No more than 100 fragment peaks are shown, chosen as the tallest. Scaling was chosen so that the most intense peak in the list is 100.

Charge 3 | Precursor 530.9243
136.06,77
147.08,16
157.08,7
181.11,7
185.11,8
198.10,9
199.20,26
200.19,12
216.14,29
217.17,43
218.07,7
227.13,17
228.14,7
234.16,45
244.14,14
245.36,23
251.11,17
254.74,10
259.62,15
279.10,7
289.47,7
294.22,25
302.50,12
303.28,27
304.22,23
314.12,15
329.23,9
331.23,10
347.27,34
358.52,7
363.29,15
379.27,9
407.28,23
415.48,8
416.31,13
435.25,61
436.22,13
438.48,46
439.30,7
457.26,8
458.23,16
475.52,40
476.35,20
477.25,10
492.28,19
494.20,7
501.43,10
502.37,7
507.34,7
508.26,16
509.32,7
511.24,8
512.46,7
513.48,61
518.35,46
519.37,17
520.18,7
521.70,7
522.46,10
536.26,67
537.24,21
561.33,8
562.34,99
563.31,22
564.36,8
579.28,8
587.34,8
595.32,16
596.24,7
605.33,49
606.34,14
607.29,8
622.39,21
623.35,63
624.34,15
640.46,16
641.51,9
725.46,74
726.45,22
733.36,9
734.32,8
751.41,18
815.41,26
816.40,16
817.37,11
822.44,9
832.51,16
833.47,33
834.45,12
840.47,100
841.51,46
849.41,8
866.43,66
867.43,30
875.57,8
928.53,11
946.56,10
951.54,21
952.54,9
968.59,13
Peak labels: 840.47 (y7), 562.34 (y5), 136.06 (imm Y), 725.46 (y6), 536.26 (b4), 866.43 (b7), 623.35 (b5), 435.25 (b3), 605.33 (b5-H2O), 841.51 (y7 M+1), 234.16 (y2), 217.17 (y2-NH3), 475.52 (y4), 347.27 (y3), 867.43 (b7 M+1), 216.14 (y2-H2O), 407.28 (a3), 726.45 (y6 M+1), 563.31 (y5 M+1), 537.24 (b4 M+1), 751.41 (b6), 147.08 (y1), 595.32 (a5), 624.34 (b5 M+1), 363.29 (y6++), 968.59 (y8), 436.22 (b3 M+1), 329.23 (y3-H2O), 733.36 (b6-H2O), 457.26 (y4-H2O)
Call: RFMTSQDYSQLSK
ID confidence: secure
Runners-up: nothing close
Modifications: none
Calculated mass: 1589.7508 Da
Intensity explained: 54%
Cleavages seen: 10 of 12
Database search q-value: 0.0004
Protein match: Large ribosomal subunit protein uL2 (rplB, B8I7Y2)
Location: 14-26
Species: Ruminiclostridium cellulolyticum
Measured neutral mass: 1589.751 Da

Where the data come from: The sample: organism: Ruminiclostridium cellulolyticum + Desulfovibrio vulgaris + Methanospirillum hungatei + Methanosaeta concilii; strain: H10 + Hildenborough + JF-1 + GP6; material: cells (quad-culture cell pellet); medium: modified VM medium with 10 g/L cellulose. The peptides result from digestion with trypsin. Instrument used: LTQ Orbitrap Elite. Fragmentation used: HCD. Fragment tolerance: 0.5 m/z.